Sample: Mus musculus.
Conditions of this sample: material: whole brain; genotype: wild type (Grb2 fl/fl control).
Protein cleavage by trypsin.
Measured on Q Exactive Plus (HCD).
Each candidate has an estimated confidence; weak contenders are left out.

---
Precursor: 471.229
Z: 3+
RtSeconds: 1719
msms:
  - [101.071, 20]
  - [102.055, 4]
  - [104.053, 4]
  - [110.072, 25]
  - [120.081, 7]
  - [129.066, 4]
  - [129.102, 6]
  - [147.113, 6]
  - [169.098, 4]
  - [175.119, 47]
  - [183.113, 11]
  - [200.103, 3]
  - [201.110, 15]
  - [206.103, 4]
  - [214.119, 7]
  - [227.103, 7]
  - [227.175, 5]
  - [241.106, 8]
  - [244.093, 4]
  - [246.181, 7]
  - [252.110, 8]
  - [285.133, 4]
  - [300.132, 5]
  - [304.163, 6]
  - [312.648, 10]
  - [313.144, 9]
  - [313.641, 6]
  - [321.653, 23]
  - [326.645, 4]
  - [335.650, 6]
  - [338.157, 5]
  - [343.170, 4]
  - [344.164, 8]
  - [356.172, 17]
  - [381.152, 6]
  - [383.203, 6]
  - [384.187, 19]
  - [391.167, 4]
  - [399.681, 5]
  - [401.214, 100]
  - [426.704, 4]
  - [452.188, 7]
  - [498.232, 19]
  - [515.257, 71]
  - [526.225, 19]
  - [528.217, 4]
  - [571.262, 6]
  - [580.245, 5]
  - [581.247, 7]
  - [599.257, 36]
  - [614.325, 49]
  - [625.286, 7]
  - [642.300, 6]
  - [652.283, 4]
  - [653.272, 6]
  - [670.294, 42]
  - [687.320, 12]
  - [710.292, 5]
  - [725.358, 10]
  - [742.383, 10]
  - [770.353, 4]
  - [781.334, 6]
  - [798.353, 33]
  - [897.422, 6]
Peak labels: 175.12 (y1) | 304.16 (y2) | 401.21 (y3) | 201.11 (y3 2+) | 515.26 (y4) | 614.33 (y5) | 742.38 (y6) | 356.17 (b3) | 599.26 (b5) | 300.13 (b5 2+) | 670.29 (b6) | 335.65 (b6 2+) | 798.35 (b7) | 399.68 (b7 2+) | 897.42 (b8) | 383.20 (y3-H2O) | 384.19 (y3-NH3) | 498.23 (y4-NH3) | 725.36 (y6-NH3) | 338.16 (b3-H2O) | 581.25 (b5-H2O) | 652.28 (b6-H2O) | 653.27 (b6-NH3) | 326.65 (b6-H2O 2+) | 781.33 (b7-NH3) | 391.17 (b7-NH3 2+) | 571.26 (a5) | 642.30 (a6) | 770.35 (a7) | 200.10 (int(AQ)) | 214.12 (int(VN)) | 227.10 (int(PE)) | 244.09 (int(NE)) | 252.11 (int(HN)) | 285.13 (int(FH)) | 381.15 (int(HNE)) | 452.19 (int(HNEA)) | 528.22 (int(FHNE)) | 101.07 (immonium Q) | 102.06 (immonium E) | 110.07 (immonium H) | 120.08 (immonium F)
Candidate: AFHNEAQVNPER (almost certain)
Molecular formula: C60H90N20O20
Monoisotopic mass: 1410.6640 Da
Intensity explained: 79%
Bonds covered: 8 of 11
Source protein: T-complex protein 1 subunit alpha (Tcp1, P11983)
Protein positions: 469-480
Taxon: Mus musculus
Neutral mass: 1410.665 Da